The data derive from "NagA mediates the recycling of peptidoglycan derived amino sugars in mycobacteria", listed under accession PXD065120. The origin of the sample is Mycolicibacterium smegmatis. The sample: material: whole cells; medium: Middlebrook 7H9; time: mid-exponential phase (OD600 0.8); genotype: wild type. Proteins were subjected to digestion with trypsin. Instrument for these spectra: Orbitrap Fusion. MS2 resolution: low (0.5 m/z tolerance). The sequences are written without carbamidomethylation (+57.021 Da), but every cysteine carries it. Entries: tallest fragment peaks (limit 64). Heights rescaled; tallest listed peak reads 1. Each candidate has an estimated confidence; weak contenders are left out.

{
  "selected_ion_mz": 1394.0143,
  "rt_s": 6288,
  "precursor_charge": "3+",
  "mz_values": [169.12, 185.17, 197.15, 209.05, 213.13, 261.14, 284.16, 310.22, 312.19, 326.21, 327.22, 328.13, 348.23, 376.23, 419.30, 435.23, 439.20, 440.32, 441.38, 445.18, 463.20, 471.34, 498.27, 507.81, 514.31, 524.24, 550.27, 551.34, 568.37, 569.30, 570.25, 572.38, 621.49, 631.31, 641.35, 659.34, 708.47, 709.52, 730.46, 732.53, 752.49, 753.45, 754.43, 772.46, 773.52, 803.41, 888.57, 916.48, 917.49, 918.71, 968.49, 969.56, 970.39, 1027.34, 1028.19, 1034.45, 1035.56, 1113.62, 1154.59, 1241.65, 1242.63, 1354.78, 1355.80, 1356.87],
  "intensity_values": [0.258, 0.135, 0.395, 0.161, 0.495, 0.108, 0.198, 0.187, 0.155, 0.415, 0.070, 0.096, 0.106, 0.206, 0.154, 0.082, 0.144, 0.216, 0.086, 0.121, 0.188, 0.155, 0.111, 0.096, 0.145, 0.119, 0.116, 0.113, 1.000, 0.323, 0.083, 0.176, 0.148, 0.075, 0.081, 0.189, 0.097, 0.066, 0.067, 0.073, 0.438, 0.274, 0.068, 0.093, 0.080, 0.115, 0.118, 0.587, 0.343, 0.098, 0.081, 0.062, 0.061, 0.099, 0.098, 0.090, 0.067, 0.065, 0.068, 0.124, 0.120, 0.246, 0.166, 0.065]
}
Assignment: AHPLPESALPVELPDVPDYSPVLFDPDDADSEPSPPLNK (fairly high, 90%)
PTMs: none
Chemical formula: C189H283N43O64
Explained intensity: 49%
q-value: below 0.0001
From protein: Leucine--tRNA ligase (leuS, A0R7H5)
Species: Mycolicibacterium smegmatis
Neutral mass: 4179.021 Da
Residues the ladder does not order: A1-H2, P3-L4, P5-S7, P10-E12, P14-S20, P21-D28, A29-D30, S31-E32, P36-L37, N38-K39
What each peak is: b2+ (209.05); y2+ (261.14); y6++ (328.13); b4+ (419.30); y4+ (471.34); b5-H2O+ (498.27); y5-H2O+ (550.27); y5+ (568.37); y5+ 13C (569.30); b12++ (621.49); b7+ (732.53); y7+ (752.49); y7+ 13C (753.45); b8+ (803.41); a9+ (888.57); b9+ (916.48); b9+ 13C (917.49); y9+ (968.49); y9+ 13C (969.56); y19++ (1027.34); y11+ (1154.59); b12+ (1241.65); b12+ 13C (1242.63); b13+ (1354.78); b13+ 13C (1355.80)